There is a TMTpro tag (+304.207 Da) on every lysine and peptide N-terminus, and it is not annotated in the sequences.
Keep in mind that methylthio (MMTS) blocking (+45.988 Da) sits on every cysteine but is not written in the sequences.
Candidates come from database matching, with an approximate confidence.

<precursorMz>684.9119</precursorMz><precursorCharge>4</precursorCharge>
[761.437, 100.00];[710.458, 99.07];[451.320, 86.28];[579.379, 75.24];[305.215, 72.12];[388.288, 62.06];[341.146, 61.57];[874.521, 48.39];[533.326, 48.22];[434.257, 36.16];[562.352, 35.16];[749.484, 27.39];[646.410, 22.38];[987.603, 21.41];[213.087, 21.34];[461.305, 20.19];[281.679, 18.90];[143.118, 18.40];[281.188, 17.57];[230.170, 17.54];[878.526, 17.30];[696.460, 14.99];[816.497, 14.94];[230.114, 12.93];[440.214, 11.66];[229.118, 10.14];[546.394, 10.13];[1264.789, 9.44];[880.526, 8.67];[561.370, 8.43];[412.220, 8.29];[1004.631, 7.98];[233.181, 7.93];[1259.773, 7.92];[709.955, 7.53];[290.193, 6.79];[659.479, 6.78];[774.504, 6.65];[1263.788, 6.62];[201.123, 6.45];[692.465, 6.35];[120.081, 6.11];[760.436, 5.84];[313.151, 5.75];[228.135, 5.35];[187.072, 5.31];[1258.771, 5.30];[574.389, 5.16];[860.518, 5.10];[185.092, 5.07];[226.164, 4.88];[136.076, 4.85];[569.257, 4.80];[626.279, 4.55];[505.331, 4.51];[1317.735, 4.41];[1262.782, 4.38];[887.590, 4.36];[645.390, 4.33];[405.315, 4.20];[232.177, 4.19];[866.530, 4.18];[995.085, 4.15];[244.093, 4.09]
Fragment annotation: 761.437: b4 | 710.458: b7²⁺ | 451.320: y1 | 579.379: y2 | 305.215: cleaved tag | 341.146: PDQ internal | 874.521: b5 | 533.326: b2 | 434.257: b1 | 562.352: y2-NH3 | 749.484: y4 | 646.410: b3 | 987.603: b6 | 213.087: PD internal | 281.679: y2-NH3²⁺ | 878.526: y5 | 816.497: b9²⁺ | 440.214: PDQV internal | 229.118: ID internal | 546.394: LK internal | 880.526: b10²⁺ | 561.370: y2-H2O | 290.193: y2²⁺ | 659.479: LLK internal | 774.504: DLLK internal | 201.123: ID-CO internal | 692.465: y3 | 228.135: QV internal | 187.072: EG internal | 860.518: y5-H2O | 185.092: PD-CO internal | 226.164: y1²⁺ | 569.257: PDQVE internal | 626.279: PDQVEG internal | 505.331: a2 | 1317.735: y9 | 645.390: KPD internal | 244.093: DQ internal
Suggested sequence: EVIDLLKPDQVEGIQK
Match confidence: 99%
Modifications: only the fixed ones | Chemical formula: C105[13C]21H213N23[15N]6O36 | Cleavages seen: 14 of 15 | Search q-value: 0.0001 | Protein match: Kinectin (KTN1, Q86UP2) | Precursor neutral mass: 2735.618 Da | Order not fixed by the main ion series: P8-D9

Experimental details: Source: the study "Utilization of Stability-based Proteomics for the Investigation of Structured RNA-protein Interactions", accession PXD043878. The sample was taken from Homo sapiens. Sample details: strain: LNCaP; material: nuclear lysate. Protease: trypsin. Run on Orbitrap Exploris 480, fragmented with HCD.